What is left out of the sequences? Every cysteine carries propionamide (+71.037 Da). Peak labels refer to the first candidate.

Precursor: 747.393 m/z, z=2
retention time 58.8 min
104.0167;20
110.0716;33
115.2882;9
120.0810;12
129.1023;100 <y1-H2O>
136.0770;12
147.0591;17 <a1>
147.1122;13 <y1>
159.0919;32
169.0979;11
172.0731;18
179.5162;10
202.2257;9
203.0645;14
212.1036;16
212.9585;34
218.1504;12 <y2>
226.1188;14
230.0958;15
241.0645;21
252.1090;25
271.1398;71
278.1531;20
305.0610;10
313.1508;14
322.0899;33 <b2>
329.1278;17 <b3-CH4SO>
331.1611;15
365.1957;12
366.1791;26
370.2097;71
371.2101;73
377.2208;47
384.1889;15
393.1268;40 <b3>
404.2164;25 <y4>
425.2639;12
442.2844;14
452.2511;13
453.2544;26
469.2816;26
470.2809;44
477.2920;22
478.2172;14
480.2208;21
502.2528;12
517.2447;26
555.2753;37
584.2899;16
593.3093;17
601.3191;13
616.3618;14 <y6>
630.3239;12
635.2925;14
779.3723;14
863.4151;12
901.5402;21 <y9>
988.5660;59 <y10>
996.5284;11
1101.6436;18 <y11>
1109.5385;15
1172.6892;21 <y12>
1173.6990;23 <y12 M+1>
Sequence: CM[Oxidation]ALSTAILVGEAK, 90%
Explained intensity: 28%; Cleavages seen: 8 of 13; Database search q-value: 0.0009

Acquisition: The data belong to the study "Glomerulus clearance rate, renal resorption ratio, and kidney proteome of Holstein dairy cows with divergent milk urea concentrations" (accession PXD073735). Source species: Bos taurus. Recorded for this sample: strain: German Holstein; material: kidney cortex and medulla; medium: total mixed ration, 15% crude protein. Peptides were produced with trypsin as the protease. Spectra from Q Exactive HF.